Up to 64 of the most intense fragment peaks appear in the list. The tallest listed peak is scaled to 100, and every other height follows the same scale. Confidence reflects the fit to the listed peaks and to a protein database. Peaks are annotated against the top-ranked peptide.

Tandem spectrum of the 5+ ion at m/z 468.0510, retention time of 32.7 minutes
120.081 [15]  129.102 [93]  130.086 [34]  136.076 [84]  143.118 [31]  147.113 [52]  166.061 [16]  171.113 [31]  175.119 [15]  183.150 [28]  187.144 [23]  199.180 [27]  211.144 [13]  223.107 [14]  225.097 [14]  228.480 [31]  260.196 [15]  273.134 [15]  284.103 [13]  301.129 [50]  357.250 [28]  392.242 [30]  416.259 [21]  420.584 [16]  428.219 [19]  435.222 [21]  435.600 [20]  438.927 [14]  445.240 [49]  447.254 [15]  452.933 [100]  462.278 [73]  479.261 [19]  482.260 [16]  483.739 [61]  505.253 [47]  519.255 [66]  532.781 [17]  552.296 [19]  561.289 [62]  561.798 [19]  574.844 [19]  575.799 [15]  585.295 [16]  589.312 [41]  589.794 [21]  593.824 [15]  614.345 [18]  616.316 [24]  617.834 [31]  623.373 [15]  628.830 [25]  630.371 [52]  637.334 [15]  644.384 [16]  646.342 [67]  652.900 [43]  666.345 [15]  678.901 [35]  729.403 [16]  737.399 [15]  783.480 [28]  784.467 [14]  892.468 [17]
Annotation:
ion	m/z
y1+ +K	147.11
y4+ +PSN	445.24
y7++ +PLK	392.24
y11++	593.82
b2+ +YH	301.13
b7++	483.74
b8++ +A	519.26
b9++ +L	575.80
y1-H2O+	129.10
y1-NH3+	130.09
a2+	273.13
imm(F)	120.08
imm(Y)	136.08
Peptide: YHHRFPQALTSNTPLKPSNK
Estimated confidence: very likely
Chemical formula: C105H162N32O29
Calculated monoisotopic mass: 2335.2185 Da
Error: +0.0 ppm
Bond coverage: 7 of 19
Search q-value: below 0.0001
From protein: Inner nuclear membrane protein Man1 (LEMD3, Q9Y2U8)
Location: 871-890
Species: Homo sapiens
Measured neutral mass: 2335.219 Da
Order not shown by the fragments: Y1-H2, H3-Q7, T10-T13, P14-K16, P17-N19

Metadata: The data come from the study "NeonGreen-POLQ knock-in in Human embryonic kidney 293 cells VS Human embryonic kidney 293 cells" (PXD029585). The sample analysed here came from Homo sapiens. Experimental condition: strain: HEK-293T; material: nuclear extract; extract: mNeonGreen-Trap immunoprecipitation. For digestion, trypsin was used. Instrument: Orbitrap Exploris 480, HCD.